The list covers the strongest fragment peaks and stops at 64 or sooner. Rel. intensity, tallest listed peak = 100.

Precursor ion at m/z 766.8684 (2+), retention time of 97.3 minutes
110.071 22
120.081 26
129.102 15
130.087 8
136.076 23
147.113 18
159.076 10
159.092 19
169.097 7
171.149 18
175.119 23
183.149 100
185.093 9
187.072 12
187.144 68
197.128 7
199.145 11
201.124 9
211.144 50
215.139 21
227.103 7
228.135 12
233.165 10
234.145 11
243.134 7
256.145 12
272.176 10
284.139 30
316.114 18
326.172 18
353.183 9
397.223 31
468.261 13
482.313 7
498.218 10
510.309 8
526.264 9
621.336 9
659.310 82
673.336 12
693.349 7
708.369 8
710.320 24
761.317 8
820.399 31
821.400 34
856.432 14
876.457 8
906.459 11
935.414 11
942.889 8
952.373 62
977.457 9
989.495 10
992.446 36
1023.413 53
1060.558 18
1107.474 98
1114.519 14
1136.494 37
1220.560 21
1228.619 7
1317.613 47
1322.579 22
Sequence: IPWIAPEC(mmts)VEDSK [fairly high]
Modified residues: methylthio (MMTS) blocking on C8; Calculated monoisotopic mass: 1531.7051 Da; Precursor mass error: +11.2 ppm; Intensity explained: 34%; Bonds covered: 7 of 12; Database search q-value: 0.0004; Source protein: Tyrosine-protein kinase (Jak1, A6JRN2); Protein's organism: Rattus norvegicus; Neutral mass: 1531.722 Da; Order not fixed by the main ion series: P6-D11
Peak labels:
  129.102 y1-H2O
  130.087 y1-NH3
  147.113 y1
  159.092 imm. W
  183.149 a2
  211.144 b2
  234.145 y2
  397.223 b3
  468.261 int(PWIA)
  482.313 a4
  510.309 b4
  710.320 y12²⁺
  952.373 y8
  1023.413 y9
  1136.494 y10
  1322.579 y11

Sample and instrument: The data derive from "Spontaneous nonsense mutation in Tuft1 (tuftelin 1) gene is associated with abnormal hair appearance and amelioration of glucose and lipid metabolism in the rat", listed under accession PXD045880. In terms of species, the sample is from Rattus norvegicus. Recorded for this sample: strain: BXH6 recombinant inbred; material: liver; genotype: wild type. The digest was prepared with trypsin. Fragmentation by HCD; spectra measured on Orbitrap Exploris 480.